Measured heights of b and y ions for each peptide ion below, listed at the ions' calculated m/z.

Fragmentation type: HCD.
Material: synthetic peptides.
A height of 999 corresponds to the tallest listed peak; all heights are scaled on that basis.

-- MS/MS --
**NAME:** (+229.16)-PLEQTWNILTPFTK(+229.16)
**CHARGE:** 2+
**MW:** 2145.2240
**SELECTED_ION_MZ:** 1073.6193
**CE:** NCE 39
peak_mz & RA & label \\
327.2230 & 20 & b1 \\
376.2757 & 370 & y1 \\
440.3070 & 240 & b2 \\
477.3234 & 300 & y2 \\
569.3496 & 430 & b3 \\
624.3918 & 50 & y3 \\
697.4082 & 300 & b4 \\
721.4446 & 999 & y4 \\
798.4559 & 270 & b5 \\
822.4922 & 240 & y5 \\
935.5764 & 150 & y6 \\
984.5352 & 100 & b6 \\
1048.6604 & 40 & y7 \\
1098.5781 & 280 & b7 \\
1162.7034 & 40 & y8 \\
1211.6622 & 140 & b8 \\
1324.7462 & 80 & b9 \\
1348.7826 & 20 & y9 \\
1425.7939 & 50 & b10 \\
1449.8303 & 20 & y10 \\

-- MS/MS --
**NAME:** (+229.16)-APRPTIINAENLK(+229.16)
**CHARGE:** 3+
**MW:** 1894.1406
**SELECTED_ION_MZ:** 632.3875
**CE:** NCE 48
peak_mz & RA & label \\
277.6842 & 140 & b3^2+ \\
301.2073 & 729 & b1 \\
302.2050 & 90 & y3^2+ \\
376.2757 & 999 & y1 \\
376.7345 & 140 & b5^2+ \\
398.2601 & 30 & b2 \\
433.2765 & 80 & b6^2+ \\
489.3598 & 280 & y2 \\
489.8185 & 120 & b7^2+ \\
546.8400 & 340 & b8^2+ \\
554.3612 & 80 & b3 \\
582.3585 & 120 & b9^2+ \\
603.4027 & 240 & y3 \\
646.8798 & 150 & b10^2+ \\
703.9013 & 60 & b11^2+ \\
732.4453 & 130 & y4 \\
752.4617 & 50 & b5 \\
803.4824 & 120 & y5 \\
865.5457 & 60 & b6 \\
917.5254 & 90 & y6 \\
978.6298 & 40 & b7 \\
1030.6094 & 60 & y7 \\
1092.6727 & 70 & b8 \\
1292.7524 & 40 & b10 \\

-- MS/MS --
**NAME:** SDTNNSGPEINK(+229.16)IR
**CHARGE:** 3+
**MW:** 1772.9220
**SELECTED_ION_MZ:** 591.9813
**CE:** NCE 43
peak_mz & RA & label \\
175.1190 & 999 & y1 \\
203.0663 & 490 & b2 \\
288.2030 & 110 & y2 \\
304.1139 & 80 & b3 \\
323.2341 & 60 & y3^2+ \\
380.2556 & 140 & y4^2+ \\
436.7976 & 450 & y5^2+ \\
501.3189 & 120 & y6^2+ \\
549.8453 & 759 & y7^2+ \\
578.3560 & 839 & y8^2+ \\
621.8720 & 579 & y9^2+ \\
645.4609 & 60 & y3 \\
678.8935 & 220 & y10^2+ \\
735.9149 & 130 & y11^2+ \\
759.5038 & 130 & y4 \\
872.5879 & 60 & y5 \\
1001.6305 & 70 & y6 \\
1098.6832 & 50 & y7 \\
1155.7047 & 40 & y8 \\

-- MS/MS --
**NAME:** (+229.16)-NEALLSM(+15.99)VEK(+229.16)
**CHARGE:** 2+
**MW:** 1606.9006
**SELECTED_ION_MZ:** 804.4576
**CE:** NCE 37
peak_mz & RA & label \\
344.2131 & 320 & b1 \\
376.2757 & 689 & y1 \\
473.2557 & 669 & b2 \\
505.3183 & 320 & y2 \\
544.2928 & 889 & b3 \\
604.3867 & 250 & y3 \\
657.3769 & 999 & b4 \\
751.4221 & 130 & y4 \\
770.4610 & 549 & b5 \\
838.4542 & 70 & y5 \\
857.4930 & 340 & b6 \\
951.5382 & 40 & y6 \\
1004.5284 & 40 & b7 \\
1064.6223 & 20 & y7 \\
1103.5968 & 20 & b8 \\
1135.6594 & 10 & y8 \\
1232.6394 & 30 & b9 \\
1264.7020 & 20 & y9 \\

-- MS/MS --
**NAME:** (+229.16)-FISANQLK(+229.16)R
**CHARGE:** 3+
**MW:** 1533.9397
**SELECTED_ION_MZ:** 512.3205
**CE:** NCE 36
peak_mz & RA & label \\
175.1190 & 999 & y1 \\
266.6920 & 60 & y2^2+ \\
323.2341 & 80 & y3^2+ \\
377.2386 & 599 & b1 \\
387.2634 & 120 & y4^2+ \\
444.2849 & 80 & y5^2+ \\
479.8034 & 110 & y6^2+ \\
490.3227 & 619 & b2 \\
523.3194 & 500 & y7^2+ \\
532.3768 & 50 & y2 \\
577.3547 & 759 & b3 \\
579.8615 & 939 & y8^2+ \\
645.4609 & 70 & y3 \\
648.3918 & 599 & b4 \\
680.9213 & 999 & b8^2+ \\
762.4348 & 559 & b5 \\
773.5195 & 60 & y4 \\
887.5624 & 90 & y5 \\
890.4933 & 350 & b6 \\
958.5995 & 100 & y6 \\
1003.5774 & 200 & b7 \\
1045.6316 & 280 & y7 \\
1158.7156 & 130 & y8 \\

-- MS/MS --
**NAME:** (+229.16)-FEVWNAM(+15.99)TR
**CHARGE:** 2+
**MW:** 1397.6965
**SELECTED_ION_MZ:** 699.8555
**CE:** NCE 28
peak_mz & RA & label \\
276.1666 & 260 & y2 \\
377.2386 & 589 & b1 \\
506.2812 & 999 & b2 \\
605.3496 & 819 & b3 \\
608.2820 & 170 & y5 \\
791.4290 & 450 & b4 \\
794.3614 & 250 & y6 \\
893.4298 & 340 & y7 \\
905.4719 & 350 & b5 \\
976.5090 & 430 & b6 \\
1022.4724 & 230 & y8 \\
1123.5444 & 150 & b7 \\

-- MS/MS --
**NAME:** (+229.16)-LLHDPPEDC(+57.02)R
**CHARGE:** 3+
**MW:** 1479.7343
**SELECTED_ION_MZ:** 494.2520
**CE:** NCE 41
peak_mz & RA & label \\
175.1190 & 90 & y1 \\
297.2023 & 160 & b3^2+ \\
335.1496 & 739 & y2 \\
338.6396 & 130 & y5^2+ \\
343.2543 & 689 & b1 \\
354.7157 & 160 & b4^2+ \\
387.1660 & 60 & y6^2+ \\
450.1765 & 110 & y3 \\
456.3383 & 999 & b2 \\
579.2191 & 120 & y4 \\
593.3973 & 60 & b3 \\
676.2719 & 500 & y5 \\
708.4242 & 140 & b4 \\
773.3246 & 230 & y6 \\

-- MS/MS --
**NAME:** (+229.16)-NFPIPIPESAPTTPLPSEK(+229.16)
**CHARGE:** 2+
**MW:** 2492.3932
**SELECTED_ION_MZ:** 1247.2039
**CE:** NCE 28
peak_mz & RA & label \\
344.2131 & 100 & b1 \\
376.2757 & 170 & y1 \\
491.2816 & 480 & b2 \\
505.3183 & 40 & y2 \\
588.3343 & 70 & b3 \\
689.4031 & 500 & y4 \\
701.4184 & 999 & b4 \\
791.9299 & 100 & y13^2+ \\
798.4711 & 30 & b5 \\
896.9984 & 140 & y15^2+ \\
899.5400 & 460 & y6 \\
911.5552 & 909 & b6 \\
1000.5876 & 60 & y7 \\
1002.0668 & 180 & y17^2+ \\
1075.6010 & 90 & y18^2+ \\
1137.6505 & 90 & b8 \\
1198.6881 & 470 & y9 \\
1224.6826 & 80 & b9 \\
1269.7252 & 60 & y10 \\
1295.7197 & 290 & b10 \\
1356.7572 & 110 & y11 \\
1493.8202 & 30 & b12 \\
1582.8525 & 450 & y13 \\
1594.8678 & 90 & b13 \\
1792.9894 & 190 & y15 \\
1805.0046 & 50 & b15 \\

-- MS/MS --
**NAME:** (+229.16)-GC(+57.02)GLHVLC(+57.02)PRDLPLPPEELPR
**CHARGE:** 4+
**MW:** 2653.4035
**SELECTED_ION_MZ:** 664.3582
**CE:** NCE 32
peak_mz & RA & label \\
175.1190 & 80 & y1 \\
272.1717 & 100 & y2 \\
287.1917 & 10 & b1 \\
370.7005 & 290 & y6^2+ \\
377.6970 & 629 & b5^2+ \\
385.2558 & 140 & y3 \\
419.2269 & 749 & y7^2+ \\
427.2312 & 170 & b6^2+ \\
447.2223 & 30 & b2 \\
460.5794 & 10 & b10^3+ \\
483.7733 & 50 & b7^2+ \\
498.9218 & 270 & b11^3+ \\
504.2438 & 200 & b3 \\
514.2984 & 170 & y4 \\
536.6165 & 280 & b12^3+ \\
563.7886 & 50 & b8^2+ \\
568.9673 & 260 & b13^3+ \\
601.3258 & 10 & y15^3+ \\
606.6620 & 120 & b14^3+ \\
617.3278 & 579 & b4 \\
643.3409 & 160 & y5 \\
680.0349 & 20 & y17^3+ \\
690.3655 & 20 & b10^2+ \\
740.3937 & 999 & y6 \\
747.8790 & 380 & b11^2+ \\
754.3868 & 110 & b5 \\
764.9277 & 80 & y13^2+ \\
804.4210 & 390 & b12^2+ \\
837.4465 & 649 & y7 \\
844.9431 & 130 & y14^2+ \\
852.9474 & 250 & b13^2+ \\
853.4552 & 290 & b6 \\
901.4851 & 410 & y15^2+ \\
909.4894 & 589 & b14^2+ \\
950.5306 & 40 & y8 \\
951.0193 & 290 & y16^2+ \\
966.5392 & 70 & b7 \\
1019.5488 & 60 & y17^2+ \\
1047.5834 & 90 & y9 \\
1126.5699 & 30 & b8 \\
1160.6674 & 50 & y10 \\
1275.6943 & 10 & y11 \\

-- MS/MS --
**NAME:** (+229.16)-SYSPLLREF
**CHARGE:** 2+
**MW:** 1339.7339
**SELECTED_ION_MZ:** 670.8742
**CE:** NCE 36
peak_mz & RA & label \\
166.0863 & 90 & y1 \\
317.2022 & 200 & b1 \\
387.7291 & 20 & y6^2+ \\
451.2299 & 70 & y3 \\
480.2656 & 190 & b2 \\
523.8134 & 360 & b7^2+ \\
564.3140 & 40 & y4 \\
567.2976 & 739 & b3 \\
588.3347 & 190 & b8^2+ \\
664.3503 & 30 & b4 \\
774.4509 & 310 & y6 \\
777.4344 & 999 & b5 \\
861.4828 & 250 & y7 \\
890.5185 & 300 & b6 \\
1024.5463 & 300 & y8 \\

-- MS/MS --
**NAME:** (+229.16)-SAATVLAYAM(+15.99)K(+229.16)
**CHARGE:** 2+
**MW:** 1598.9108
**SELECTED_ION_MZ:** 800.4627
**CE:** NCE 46
peak_mz & RA & label \\
317.2022 & 430 & b1 \\
376.2757 & 310 & y1 \\
388.2393 & 490 & b2 \\
459.2765 & 539 & b3 \\
560.3242 & 999 & b4 \\
659.3926 & 639 & b5 \\
772.4766 & 440 & b6 \\
843.5137 & 260 & b7 \\
1006.5771 & 40 & b8 \\
1077.6141 & 30 & b9 \\

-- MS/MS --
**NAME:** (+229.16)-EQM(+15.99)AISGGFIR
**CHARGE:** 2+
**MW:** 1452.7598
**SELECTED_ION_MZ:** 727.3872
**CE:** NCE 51
peak_mz & RA & label \\
175.1190 & 999 & y1 \\
288.2030 & 100 & y2 \\
359.2128 & 989 & b1 \\
435.2714 & 40 & y3 \\
487.2714 & 719 & b2 \\
492.2929 & 70 & y4 \\
549.3143 & 230 & y5 \\
634.3068 & 80 & b3 \\
636.3464 & 110 & y6 \\
705.3439 & 60 & b4 \\
749.4304 & 50 & y7 \\
820.4676 & 130 & y8 \\

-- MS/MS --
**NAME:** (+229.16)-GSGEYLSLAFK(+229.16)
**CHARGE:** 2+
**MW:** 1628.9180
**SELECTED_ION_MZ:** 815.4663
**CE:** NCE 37
peak_mz & RA & label \\
287.1917 & 230 & b1 \\
374.2237 & 210 & b2 \\
376.2757 & 999 & y1 \\
431.2452 & 170 & b3 \\
523.3442 & 819 & y2 \\
560.2878 & 959 & b4 \\
594.3813 & 879 & y3 \\
707.4653 & 360 & y4 \\
723.3511 & 899 & b5 \\
794.4974 & 799 & y5 \\
836.4351 & 739 & b6 \\
907.5814 & 350 & y6 \\
923.4672 & 959 & b7 \\
1036.5513 & 519 & b8 \\
1070.6448 & 260 & y7 \\
1107.5884 & 729 & b9 \\
1199.6874 & 30 & y8 \\
1254.6567 & 240 & b10 \\
1256.7089 & 110 & y9 \\
1343.7408 & 100 & y10 \\